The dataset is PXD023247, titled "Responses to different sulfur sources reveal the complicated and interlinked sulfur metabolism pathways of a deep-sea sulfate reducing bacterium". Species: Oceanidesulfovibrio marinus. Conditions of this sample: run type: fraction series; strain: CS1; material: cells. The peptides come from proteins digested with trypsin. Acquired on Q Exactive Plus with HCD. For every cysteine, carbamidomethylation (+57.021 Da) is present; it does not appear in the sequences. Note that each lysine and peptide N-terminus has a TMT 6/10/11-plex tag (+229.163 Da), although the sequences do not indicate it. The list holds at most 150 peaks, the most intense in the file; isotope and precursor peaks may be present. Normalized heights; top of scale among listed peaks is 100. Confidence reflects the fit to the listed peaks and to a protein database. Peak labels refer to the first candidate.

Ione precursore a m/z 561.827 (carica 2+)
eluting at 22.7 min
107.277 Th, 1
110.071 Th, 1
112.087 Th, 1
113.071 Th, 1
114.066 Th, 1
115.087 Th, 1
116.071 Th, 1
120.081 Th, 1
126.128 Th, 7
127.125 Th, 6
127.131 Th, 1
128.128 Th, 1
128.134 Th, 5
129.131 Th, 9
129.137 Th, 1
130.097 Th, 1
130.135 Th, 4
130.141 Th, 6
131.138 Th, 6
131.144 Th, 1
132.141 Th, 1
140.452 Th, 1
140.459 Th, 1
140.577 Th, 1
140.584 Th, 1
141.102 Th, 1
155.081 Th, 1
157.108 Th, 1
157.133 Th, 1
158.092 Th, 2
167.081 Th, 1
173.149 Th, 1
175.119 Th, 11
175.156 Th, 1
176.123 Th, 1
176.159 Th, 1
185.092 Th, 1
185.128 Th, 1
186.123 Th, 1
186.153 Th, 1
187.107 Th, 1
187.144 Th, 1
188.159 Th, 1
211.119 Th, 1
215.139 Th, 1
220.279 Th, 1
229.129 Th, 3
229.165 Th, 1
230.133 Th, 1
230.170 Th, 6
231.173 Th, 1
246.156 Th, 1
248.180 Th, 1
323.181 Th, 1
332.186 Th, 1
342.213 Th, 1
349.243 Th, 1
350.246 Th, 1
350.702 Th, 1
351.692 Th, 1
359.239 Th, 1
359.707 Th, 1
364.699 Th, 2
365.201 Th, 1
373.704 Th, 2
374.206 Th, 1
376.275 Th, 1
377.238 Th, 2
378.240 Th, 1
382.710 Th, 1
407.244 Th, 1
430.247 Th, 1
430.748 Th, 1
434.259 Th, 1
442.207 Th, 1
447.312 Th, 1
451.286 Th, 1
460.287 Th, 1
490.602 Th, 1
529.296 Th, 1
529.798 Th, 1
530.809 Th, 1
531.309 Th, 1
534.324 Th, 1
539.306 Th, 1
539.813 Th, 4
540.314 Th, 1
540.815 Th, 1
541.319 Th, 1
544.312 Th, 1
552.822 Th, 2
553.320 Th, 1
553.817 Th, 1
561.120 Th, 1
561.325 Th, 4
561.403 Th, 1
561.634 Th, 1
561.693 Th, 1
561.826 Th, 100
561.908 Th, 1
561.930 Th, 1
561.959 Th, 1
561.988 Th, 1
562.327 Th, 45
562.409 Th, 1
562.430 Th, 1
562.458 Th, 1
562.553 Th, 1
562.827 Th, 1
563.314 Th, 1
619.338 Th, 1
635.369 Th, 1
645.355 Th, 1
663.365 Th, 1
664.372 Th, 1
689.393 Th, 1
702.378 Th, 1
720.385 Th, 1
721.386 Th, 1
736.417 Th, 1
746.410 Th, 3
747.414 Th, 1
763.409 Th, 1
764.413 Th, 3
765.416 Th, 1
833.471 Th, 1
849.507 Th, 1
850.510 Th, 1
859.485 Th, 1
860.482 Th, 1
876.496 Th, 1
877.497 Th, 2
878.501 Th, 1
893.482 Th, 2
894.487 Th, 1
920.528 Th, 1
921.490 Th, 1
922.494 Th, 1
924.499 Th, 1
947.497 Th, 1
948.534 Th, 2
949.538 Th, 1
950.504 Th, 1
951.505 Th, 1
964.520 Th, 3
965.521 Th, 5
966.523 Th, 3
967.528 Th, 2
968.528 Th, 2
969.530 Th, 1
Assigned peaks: y1 at 175.119, y2 at 246.156, y3 at 359.239, y4 at 460.287, y6 at 689.393, y7 at 746.410, b1 at 377.238, b2 at 434.259, b4 at 663.365, b5 at 764.413, b6 at 877.497, b7 at 948.534, y1-H2O at 157.108, y1-NH3 at 158.092, y2-NH3 at 229.129, y3-NH3 at 342.213, b3-H2O at 544.312, b4-H2O at 645.355, b6-H2O at 859.485, a1 at 349.243, a3 at 534.324, a4 at 635.369, a5 at 736.417, a6 at 849.507, precursor-H2O^2 at 552.822, precursor^2 at 561.826, int. IA-CO at 157.133, int. IA at 185.128, int. TI-CO at 187.144, int. TI at 215.139, imm R-NH3 at 112.087, imm F at 120.081, intact tag at 230.170, reporter ion at 126.128, reporter ion at 127.125, reporter ion at 127.131, reporter ion at 128.128, reporter ion at 128.134, reporter ion at 129.131, reporter ion at 129.137, reporter ion at 130.135, reporter ion at 130.141, reporter ion at 131.138, reporter ion at 131.144, reporter ion iso1 at 132.141, y1 iso1 at 176.123, y2-NH3 iso1 at 230.133, intact tag iso1 at 231.173, a1 iso1 at 350.246, b1 iso1 at 378.240, precursor-H2O^2 iso1 at 553.320, precursor-H2O^2 iso2 at 553.817, b4 iso1 at 664.372, y7 iso1 at 747.414, b5 iso1 at 765.416, a6 iso1 at 850.510, b6-H2O iso1 at 860.482, b6 iso1 at 878.501, b7 iso1 at 949.538
Suggested sequence: FGQTTIAR, near certain
Modified residues: only the fixed ones; Monoisotopic mass: 1121.6396 Da; Backbone bonds with an ion: 6 of 7; Order not fixed by the main ion series: Q3-T4